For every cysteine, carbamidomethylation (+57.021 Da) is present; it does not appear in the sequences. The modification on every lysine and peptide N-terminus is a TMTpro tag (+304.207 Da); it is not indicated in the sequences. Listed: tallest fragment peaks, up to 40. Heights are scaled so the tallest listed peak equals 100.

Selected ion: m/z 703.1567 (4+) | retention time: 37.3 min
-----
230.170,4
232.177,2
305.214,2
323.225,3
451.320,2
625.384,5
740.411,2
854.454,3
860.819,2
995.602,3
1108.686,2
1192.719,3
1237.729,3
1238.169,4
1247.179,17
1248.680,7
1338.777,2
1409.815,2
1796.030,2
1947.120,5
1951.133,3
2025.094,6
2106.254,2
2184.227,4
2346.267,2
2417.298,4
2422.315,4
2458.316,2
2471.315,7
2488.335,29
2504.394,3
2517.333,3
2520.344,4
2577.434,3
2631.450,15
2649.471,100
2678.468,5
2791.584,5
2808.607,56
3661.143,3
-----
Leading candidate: KEELETANKNDSSK
Confidence: fairly confident
Next best: none close
Modifications: only the fixed ones; Mass error: +0.1 ppm; Explained intensity: 8%; Bonds covered: 9 of 13; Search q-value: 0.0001; Residues whose order the peaks leave open: K1-E3, N8-K9
Ions assigned:
| m/z | ion |
|---|---|
| 625.384 | y3 |
| 1237.729 | b5 |
| 995.602 | b3 |
| 854.454 | y5 |
| 1338.777 | b6 |
| 305.214 | tag ion |
| 451.320 | y1 |
| 1409.815 | b7 |
| 740.411 | y4 |
| 1108.686 | b4 |

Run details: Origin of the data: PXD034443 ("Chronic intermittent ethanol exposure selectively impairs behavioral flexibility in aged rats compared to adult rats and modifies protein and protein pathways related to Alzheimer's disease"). The sample was taken from Rattus norvegicus. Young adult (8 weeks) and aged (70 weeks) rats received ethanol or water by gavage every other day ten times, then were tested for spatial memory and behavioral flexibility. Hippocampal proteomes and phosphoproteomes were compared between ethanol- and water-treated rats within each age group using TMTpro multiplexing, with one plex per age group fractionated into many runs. Sample conditions: material: hippocampus; time: aged (70 weeks old at start); tmt mix: ethanol gavage and water gavage rats; fraction: 3. Proteins were digested with trypsin. MS instrument: Q Exactive HF.